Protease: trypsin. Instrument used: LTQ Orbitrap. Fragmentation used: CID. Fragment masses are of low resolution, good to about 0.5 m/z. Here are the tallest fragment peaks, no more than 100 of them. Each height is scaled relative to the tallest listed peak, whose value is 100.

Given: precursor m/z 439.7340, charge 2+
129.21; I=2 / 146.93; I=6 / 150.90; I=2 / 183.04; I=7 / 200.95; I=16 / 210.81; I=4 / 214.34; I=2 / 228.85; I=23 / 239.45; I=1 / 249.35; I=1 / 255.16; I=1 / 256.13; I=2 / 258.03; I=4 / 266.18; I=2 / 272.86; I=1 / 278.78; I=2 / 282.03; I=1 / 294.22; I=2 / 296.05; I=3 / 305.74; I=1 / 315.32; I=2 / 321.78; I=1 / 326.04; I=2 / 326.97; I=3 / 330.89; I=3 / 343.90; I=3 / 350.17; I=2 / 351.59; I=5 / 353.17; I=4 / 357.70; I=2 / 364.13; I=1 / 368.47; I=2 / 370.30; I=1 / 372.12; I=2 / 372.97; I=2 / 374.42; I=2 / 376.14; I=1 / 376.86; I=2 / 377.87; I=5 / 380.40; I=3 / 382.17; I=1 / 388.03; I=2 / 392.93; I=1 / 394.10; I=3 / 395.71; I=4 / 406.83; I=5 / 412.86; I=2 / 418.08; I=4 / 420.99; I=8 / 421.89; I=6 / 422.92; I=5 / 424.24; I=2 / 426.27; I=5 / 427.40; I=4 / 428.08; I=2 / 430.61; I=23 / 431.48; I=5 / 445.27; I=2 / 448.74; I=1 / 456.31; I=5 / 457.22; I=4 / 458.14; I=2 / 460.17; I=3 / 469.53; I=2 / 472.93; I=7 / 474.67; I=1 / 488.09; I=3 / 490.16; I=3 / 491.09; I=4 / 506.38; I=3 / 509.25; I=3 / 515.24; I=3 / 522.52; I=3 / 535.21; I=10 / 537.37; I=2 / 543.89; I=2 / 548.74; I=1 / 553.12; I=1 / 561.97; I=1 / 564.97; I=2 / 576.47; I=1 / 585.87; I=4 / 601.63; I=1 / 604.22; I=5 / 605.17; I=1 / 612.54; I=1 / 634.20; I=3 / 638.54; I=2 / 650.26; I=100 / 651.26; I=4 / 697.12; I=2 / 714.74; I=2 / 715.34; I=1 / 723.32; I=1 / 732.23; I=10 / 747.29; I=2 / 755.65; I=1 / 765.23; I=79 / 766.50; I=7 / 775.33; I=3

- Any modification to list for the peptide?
  Nope.

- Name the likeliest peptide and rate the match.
  IDDFLQK
P(correct): 95%

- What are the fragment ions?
  146.93: y1
535.21: y4
650.26: y5
765.23: y6
228.85: b2
491.09: b4
604.22: b5
732.23: b6
258.03: y2-NH3
326.04: b3-H2O
200.95: a2
430.61: precursor-H2O²⁺
605.17: b5 13C
651.26: y5 13C

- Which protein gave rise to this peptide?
  Lipoprotein (Defa_27720, A0ABQ0EC77), residues 150 to 156.

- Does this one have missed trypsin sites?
  It has none.

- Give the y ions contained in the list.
  y1, y4, y5 and y6.